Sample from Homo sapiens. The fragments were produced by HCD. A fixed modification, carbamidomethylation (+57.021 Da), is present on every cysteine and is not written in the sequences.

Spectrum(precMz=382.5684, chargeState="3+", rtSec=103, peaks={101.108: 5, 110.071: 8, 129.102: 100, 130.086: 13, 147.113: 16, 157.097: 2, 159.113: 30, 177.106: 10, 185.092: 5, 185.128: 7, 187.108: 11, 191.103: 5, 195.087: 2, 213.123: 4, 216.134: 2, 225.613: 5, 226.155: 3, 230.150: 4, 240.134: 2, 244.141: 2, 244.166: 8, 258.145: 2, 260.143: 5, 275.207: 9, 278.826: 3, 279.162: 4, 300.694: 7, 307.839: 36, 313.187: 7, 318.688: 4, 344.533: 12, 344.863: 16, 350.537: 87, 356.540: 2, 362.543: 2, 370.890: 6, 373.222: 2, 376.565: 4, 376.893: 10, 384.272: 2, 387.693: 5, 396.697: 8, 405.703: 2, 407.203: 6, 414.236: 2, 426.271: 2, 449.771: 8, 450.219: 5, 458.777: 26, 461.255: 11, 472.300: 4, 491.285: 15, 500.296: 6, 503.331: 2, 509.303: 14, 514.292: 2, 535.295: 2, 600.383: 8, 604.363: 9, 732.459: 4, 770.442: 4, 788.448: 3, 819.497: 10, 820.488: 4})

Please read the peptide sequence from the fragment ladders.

Precursor m/z 382.5684, charge 3+, neutral mass 1144.683 Da.

Beginning at water plus a proton (19.018), read the y ions from the C-terminus:
y1 147.113: +128.095 = K
y2 275.207: +128.094 = K
y4 491.285: +216.078 = a gap consistent with D + T, or E + S
y5 604.363: +113.078 = L/I
y6 732.459: +128.096 = K
y7 819.497: +87.038 = S
End of the y ladder to MH+: 326.19 = a gap, left open

b ions, from the N-terminus, starting at a proton (1.007):
b2 230.150: +229.143 = a gap consistent with K + T
b4 414.236: +184.086 = a gap consistent with P + S

From b 230.150, y 819.497 and the neutral mass: 97.05 = P

Result: [229.143 Da]PSKL[216.078 Da]KK, incomplete where a mass is shown. L is written for L/I.

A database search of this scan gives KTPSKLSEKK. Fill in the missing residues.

229.143 = KT (calculated 229.143)
216.078 = SE (calculated 216.075)
Its calculated mass is 1144.682 Da, and the precursor gives 1144.683.

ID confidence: near certain
Ions assigned: 147.113 y1 | 275.207 y2 | 491.285 y4 | 604.363 y5 | 732.459 y6 | 819.497 y7 | 458.777 y8^2 | 509.303 y9^2 | 230.150 b2 | 414.236 b4 | 500.296 b9^2 | 129.102 y1-H2O | 130.086 y1-NH3 | 449.771 y8-H2O^2 | 213.123 b2-NH3 | 101.108 a1 | 376.565 prec-H2O^3 | 376.893 prec-NH3^3 | 313.187 int. PSK | 426.271 int. PSKL